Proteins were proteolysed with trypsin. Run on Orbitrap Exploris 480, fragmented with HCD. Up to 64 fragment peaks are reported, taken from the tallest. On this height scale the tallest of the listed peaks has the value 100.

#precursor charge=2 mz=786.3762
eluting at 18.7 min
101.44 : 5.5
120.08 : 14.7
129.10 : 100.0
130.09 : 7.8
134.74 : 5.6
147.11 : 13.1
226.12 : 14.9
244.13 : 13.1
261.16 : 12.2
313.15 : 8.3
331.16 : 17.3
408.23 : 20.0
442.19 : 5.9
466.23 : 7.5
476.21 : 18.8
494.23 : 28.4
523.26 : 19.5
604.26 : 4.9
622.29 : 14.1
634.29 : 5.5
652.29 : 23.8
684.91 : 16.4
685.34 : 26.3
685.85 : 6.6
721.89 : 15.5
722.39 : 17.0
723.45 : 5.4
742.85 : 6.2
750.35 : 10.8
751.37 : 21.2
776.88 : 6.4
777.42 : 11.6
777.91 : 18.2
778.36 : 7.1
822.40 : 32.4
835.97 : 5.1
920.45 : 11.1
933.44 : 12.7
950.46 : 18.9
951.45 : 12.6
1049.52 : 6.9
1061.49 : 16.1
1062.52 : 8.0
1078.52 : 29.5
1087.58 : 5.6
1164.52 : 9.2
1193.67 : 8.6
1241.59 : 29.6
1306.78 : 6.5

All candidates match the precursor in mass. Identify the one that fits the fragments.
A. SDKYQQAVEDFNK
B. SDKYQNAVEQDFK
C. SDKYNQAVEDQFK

A
b and y ions that find a matching peak: 18 for A, 9 for B and 7 for C.

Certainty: very high
Assigned peaks: 120.08 (immonium F), 129.10 (y1-18), 130.09 (y1-17), 147.11 (y1), 244.13 (y2-17), 261.16 (y2), 313.15 (b3-18), 331.16 (b3), 408.23 (y3), 466.23 (a4), 476.21 (b4-18), 494.23 (b4), 523.26 (y4), 604.26 (b5-18), 622.29 (b5), 634.29 (y5-18), 652.29 (y5), 685.34 (y11^2+), 742.85 (y12^2+), 750.35 (b6), 751.37 (y6), 822.40 (y7), 920.45 (b8), 933.44 (y8-17), 950.46 (y8), 1061.49 (y9-17), 1078.52 (y9), 1164.52 (b10), 1241.59 (y10)